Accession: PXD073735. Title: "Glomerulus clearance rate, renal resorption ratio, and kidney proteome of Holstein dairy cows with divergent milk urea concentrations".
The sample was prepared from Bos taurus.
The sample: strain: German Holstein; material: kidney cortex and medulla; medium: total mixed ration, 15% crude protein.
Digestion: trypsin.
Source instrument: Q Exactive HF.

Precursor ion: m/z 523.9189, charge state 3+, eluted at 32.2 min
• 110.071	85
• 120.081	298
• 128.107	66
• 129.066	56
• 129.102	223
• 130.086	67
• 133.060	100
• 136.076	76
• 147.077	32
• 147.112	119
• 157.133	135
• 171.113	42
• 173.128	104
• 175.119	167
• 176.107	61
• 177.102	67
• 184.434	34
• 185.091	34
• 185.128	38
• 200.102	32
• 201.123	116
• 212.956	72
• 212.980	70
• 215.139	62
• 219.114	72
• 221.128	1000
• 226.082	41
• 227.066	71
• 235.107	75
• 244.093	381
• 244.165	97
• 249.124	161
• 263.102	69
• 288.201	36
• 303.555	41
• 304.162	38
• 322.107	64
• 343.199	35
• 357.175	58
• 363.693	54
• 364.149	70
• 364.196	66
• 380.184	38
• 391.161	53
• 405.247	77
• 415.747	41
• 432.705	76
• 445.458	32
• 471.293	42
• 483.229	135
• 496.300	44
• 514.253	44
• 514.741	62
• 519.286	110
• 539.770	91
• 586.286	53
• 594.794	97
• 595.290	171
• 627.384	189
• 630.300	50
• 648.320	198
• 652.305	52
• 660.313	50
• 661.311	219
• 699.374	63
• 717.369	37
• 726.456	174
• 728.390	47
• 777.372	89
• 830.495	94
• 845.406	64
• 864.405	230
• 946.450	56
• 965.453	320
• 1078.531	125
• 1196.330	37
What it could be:
- TFDQLTSEESKER, high
Modified residues: none; Monoisotopic mass: 1568.7318 Da; Precursor mass error: +1.9 ppm; Explained intensity: 56%; Bond coverage: 10 of 12; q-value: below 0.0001; From protein: Reticulocalbin-1 (RCN1, G3N2L2); Residues: 71-83; Precursor neutral mass: 1568.735 Da
Peak labels:
- y1, 175.119
- y2, 304.162
- y4, 519.286
- y5, 648.320
- y6, 777.372
- y7, 864.405
- y7²⁺, 432.705
- y8, 965.453
- y8²⁺, 483.229
- y9, 1078.531
- y9²⁺, 539.770
- y11²⁺, 661.311
- b2, 249.124
- b3, 364.149
- y6-H2O²⁺, 380.184
- y10-H2O²⁺, 594.794
- y10-NH3²⁺, 595.290
- y11-H2O²⁺, 652.305
- a2, 221.128
- internal LT, 215.139
- internal FD-CO, 235.107
- internal DQ, 244.093
- internal FD, 263.102
- internal QLT, 343.199
- internal DQL, 357.175
- internal FDQ, 391.161
- Imm-F, 120.081